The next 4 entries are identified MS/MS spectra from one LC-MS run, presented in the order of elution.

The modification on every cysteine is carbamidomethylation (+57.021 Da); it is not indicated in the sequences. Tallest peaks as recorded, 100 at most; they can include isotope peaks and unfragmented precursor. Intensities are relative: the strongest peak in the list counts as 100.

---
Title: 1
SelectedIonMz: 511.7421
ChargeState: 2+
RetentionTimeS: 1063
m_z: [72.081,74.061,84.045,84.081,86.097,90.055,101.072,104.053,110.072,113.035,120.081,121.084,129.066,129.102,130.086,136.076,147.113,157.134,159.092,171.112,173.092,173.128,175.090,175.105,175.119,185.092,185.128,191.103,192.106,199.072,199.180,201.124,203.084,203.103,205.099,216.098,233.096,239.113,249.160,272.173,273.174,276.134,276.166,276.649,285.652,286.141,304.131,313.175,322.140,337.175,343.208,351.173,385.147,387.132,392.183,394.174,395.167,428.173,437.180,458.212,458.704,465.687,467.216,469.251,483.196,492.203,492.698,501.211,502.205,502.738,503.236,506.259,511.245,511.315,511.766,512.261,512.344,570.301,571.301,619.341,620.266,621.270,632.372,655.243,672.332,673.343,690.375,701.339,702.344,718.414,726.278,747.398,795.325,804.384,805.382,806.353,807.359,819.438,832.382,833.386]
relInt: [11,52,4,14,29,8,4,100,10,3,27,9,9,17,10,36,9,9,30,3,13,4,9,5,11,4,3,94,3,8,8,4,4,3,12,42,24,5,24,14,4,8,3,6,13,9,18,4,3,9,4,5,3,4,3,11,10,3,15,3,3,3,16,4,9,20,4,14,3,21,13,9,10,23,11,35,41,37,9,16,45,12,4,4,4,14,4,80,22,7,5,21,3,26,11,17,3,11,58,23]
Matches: {"RPTNTMMTA": "98%"}
PTMs: none; Formula: C40H71N13O14S2; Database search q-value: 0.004; Source protein: glutathione transferase (PSYICH_LOCUS2702, A0A9P0CK29); Order not shown by the fragments: R1-N4
Peak annotations: 90.055: y1 | 191.103: y2 | 322.140: y3 | 469.251: b4 | 570.301: b5 | 285.652: b5++ | 701.339: b6 | 351.173: b6++ | 832.382: b7 | 467.216: b8++ | 173.092: y2-H2O | 304.131: y3-H2O | 276.649: b5-H2O++ | 458.212: b8-H2O++ | 458.704: b8-NH3++ | 673.343: a6 | 804.384: a7 | 502.738: precursor-H2O++ | 74.061: imm. T | 104.053: imm. M | 192.106: y2 isotope | 503.236: precursor-H2O++ isotope | 571.301: b5 isotope | 702.344: b6 isotope | 805.382: a7 isotope | 833.386: b7 isotope

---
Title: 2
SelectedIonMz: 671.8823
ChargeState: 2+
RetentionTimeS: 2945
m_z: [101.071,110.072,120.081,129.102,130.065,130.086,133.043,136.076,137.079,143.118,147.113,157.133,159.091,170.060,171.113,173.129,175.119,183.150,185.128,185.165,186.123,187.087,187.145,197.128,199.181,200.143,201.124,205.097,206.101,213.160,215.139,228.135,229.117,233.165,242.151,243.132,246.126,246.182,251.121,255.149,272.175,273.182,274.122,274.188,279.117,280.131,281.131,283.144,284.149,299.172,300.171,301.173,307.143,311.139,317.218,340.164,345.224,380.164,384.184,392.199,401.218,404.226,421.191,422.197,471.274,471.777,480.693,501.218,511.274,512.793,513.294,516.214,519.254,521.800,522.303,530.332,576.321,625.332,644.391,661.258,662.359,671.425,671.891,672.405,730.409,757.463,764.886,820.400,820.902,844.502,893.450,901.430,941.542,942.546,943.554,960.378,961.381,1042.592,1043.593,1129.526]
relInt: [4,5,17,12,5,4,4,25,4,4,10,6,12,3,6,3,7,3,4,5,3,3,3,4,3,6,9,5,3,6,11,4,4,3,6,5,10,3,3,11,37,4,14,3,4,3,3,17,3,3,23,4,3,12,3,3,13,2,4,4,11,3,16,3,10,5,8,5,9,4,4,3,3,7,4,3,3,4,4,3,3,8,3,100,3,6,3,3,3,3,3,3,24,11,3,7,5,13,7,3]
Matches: {"WLTPSNINVAVK as its M+1 isotope": "99%"}
PTMs: none; Formula: C62H100N16O17; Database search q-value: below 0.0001; Source protein: CRAL-TRIO domain-containing protein (PSYICH_LOCUS6836, A0A9P0CU28); Order not shown by the fragments: W1-L2, N6-I7, N8-V9
Peak annotations: 147.113: y1 | 246.182: y2 | 317.218: y3 | 530.332: y5 | 757.463: y7 | 844.502: y8 | 941.542: y9 | 471.274: y9++ | 1042.592: y10 | 521.800: y10++ | 300.171: b2 | 401.218: b3 | 129.102: y1-H2O | 130.086: y1-NH3 | 512.793: y10-H2O++ | 272.175: a2 | 625.332: int PSNINV | 159.091: imm. W | 301.173: b2 isotope | 471.777: y9++ isotope | 513.294: y10-H2O++ isotope | 522.303: y10++ isotope | 942.546: y9 isotope | 943.554: y9 2nd isotope | 1043.593: y10 isotope

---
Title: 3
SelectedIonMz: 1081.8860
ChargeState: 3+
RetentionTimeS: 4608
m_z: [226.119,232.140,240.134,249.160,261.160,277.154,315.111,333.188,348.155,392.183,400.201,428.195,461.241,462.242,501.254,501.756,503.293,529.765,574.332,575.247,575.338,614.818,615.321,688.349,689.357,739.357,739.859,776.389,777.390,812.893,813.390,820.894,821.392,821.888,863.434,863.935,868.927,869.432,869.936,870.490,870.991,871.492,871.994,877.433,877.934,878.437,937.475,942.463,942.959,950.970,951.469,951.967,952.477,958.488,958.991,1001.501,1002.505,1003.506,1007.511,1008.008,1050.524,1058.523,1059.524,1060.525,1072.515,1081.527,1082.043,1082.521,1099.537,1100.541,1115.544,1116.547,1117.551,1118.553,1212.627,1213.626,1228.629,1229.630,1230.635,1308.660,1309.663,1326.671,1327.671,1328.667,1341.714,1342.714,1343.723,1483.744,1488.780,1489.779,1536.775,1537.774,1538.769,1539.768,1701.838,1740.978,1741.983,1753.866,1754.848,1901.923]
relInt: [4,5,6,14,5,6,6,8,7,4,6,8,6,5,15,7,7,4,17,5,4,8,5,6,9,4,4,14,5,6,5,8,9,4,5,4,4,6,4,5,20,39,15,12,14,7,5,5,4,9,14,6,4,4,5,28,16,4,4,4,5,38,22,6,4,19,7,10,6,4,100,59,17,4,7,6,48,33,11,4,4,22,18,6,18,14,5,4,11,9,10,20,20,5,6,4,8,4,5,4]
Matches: {"YIDEQTVIHINPCGLFIIGGPQSDAGLTGR as its M+2 isotope": "99%"}
PTMs: only the fixed ones; Formula: C143H225N39O45S; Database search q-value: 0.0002; Source protein: S-adenosylmethionine synthase (PSYICH_LOCUS13499, A0A9P0D1E4); Order not shown by the fragments: Y1-I2, E4-H9, P12-G14, P21-Q22, G26-L27, G29-R30
Peak annotations: 232.140: y2 | 333.188: y3 | 503.293: y5 | 574.332: y6 | 689.357: y7 | 776.389: y8 | 1001.501: y10 | 501.254: y10++ | 1058.523: y11 | 529.765: y11++ | 1115.544: y12 | 1228.629: y13 | 614.818: y13++ | 1341.714: y14 | 1488.780: y15 | 958.488: y19++ | 277.154: b2 | 392.183: b3 | 1099.537: b9 | 1212.627: b10 | 1326.671: b11 | 820.894: b14++ | 1753.866: b15 | 877.433: b15++ | 950.970: b16++ | 1007.511: b17++ | 1308.660: b11-H2O | 868.927: b15-NH3++ | 249.160: a2 | 226.119: int PQ | 261.160: int LF | 315.111: int PCG | 428.195: int PCGL | 462.242: int HINP | 688.349: int PCGLFI | 501.756: y10++ isotope | 575.338: y6 isotope | 615.321: y13++ isotope | 777.390: y8 isotope | 821.392: b14++ isotope | 821.888: b14++ 2nd isotope | 869.432: b15-NH3++ isotope | 869.936: b15-NH3++ 2nd isotope | 877.934: b15++ isotope | 878.437: b15++ 2nd isotope | 951.469: b16++ isotope | 951.967: b16++ 2nd isotope | 952.477: b16++ 3rd isotope | 958.991: y19++ isotope | 1002.505: y10 isotope | 1003.506: y10 2nd isotope | 1008.008: b17++ isotope | 1059.524: y11 isotope | 1060.525: y11 2nd isotope | 1100.541: b9 isotope | 1116.547: y12 isotope | 1117.551: y12 2nd isotope | 1118.553: y12 3rd isotope | 1213.626: b10 isotope | 1229.630: y13 isotope | 1230.635: y13 2nd isotope | 1309.663: b11-H2O isotope | 1327.671: b11 isotope | 1328.667: b11 2nd isotope | 1342.714: y14 isotope | 1343.723: y14 2nd isotope | 1489.779: y15 isotope

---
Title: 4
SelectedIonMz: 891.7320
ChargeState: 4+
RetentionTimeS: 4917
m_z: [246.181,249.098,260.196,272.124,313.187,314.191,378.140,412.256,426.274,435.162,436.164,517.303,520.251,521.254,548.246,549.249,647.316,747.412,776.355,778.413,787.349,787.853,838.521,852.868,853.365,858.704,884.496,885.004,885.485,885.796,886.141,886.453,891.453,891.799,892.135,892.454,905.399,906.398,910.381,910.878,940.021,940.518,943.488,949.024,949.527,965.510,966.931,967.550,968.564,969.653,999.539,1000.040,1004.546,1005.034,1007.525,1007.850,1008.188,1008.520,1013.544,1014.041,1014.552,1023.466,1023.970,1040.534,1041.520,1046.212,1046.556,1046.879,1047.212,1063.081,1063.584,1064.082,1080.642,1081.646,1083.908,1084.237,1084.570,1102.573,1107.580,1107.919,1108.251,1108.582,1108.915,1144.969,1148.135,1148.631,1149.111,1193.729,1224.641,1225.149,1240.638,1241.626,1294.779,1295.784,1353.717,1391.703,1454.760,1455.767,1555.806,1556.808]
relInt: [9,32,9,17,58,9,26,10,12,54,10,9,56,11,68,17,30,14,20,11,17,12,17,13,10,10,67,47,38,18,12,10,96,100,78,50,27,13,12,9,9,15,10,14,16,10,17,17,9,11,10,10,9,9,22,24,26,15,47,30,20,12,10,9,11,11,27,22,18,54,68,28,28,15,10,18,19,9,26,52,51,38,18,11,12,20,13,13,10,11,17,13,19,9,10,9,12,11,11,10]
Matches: {"IQALVQQGYLHEAILESLTTLDQLHMVEQIK as its M+2 isotope": "98%"}
PTMs: none; Formula: C159H261N41O49S; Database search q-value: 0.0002; Source protein: Uncharacterized protein (PSYICH_LOCUS1579, A0A9P0CEA1); Order not shown by the fragments: I1-Q2, V5-L10, H11-I14, L15-L18, D22-H25, M26-V27, E28-Q29, I30-K31
Peak annotations: 260.196: y2 | 517.303: y4 | 747.412: y6 | 1240.638: y10 | 1353.717: y11 | 1454.760: y12 | 1555.806: y13 | 778.413: y13++ | 999.539: y17++ | 1224.641: y21++ | 1046.212: y27+++ | 1083.908: y28+++ | 1107.580: y29+++ | 313.187: b3 | 426.274: b4 | 314.191: b3 isotope | 1000.040: y17++ isotope | 1046.556: y27+++ isotope | 1084.237: y28+++ isotope | 1084.570: y28+++ 2nd isotope | 1107.919: y29+++ isotope | 1108.251: y29+++ 2nd isotope | 1108.582: y29+++ 3rd isotope | 1225.149: y21++ isotope | 1455.767: y12 isotope | 1556.808: y13 isotope

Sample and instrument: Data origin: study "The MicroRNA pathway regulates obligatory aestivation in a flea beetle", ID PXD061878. The analysed material came from Psylliodes chrysocephalus. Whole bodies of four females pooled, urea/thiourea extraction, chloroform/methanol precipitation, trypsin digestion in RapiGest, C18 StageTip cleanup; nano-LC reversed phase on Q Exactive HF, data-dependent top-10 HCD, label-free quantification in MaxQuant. Experimental condition: material: whole body, adult females (pool of 4). Cleavage enzyme: trypsin. The data were collected using HCD fragmentation.